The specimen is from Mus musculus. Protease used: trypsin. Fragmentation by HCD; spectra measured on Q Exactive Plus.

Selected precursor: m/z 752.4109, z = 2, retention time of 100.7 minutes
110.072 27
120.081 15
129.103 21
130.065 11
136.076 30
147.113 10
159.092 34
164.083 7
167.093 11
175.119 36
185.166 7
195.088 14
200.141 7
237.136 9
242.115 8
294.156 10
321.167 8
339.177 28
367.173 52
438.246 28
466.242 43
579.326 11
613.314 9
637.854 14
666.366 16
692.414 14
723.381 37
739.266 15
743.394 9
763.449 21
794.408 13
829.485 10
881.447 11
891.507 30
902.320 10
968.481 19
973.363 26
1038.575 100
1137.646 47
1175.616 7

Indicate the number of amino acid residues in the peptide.
13 residues long.

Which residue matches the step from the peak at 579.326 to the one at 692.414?
With a residue mass of 113.084, leucine or isoleucine (L/I) matches the gap of 113.088.

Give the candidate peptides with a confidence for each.
ATGHVFQALQYLR
Est. probability: 0.99

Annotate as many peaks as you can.
110.072: imm. H
120.081: imm. F
136.076: imm. Y
167.093: internal GH-CO
175.119: y1
195.088: internal GH
237.136: internal HV
294.156: internal GHV
339.177: a4
367.173: b4
438.246: a5
466.242: b5
579.326: y4
613.314: b6
637.854: y10++
666.366: y11++
692.414: y5
763.449: y6
891.507: y7
1038.575: y8
1137.646: y9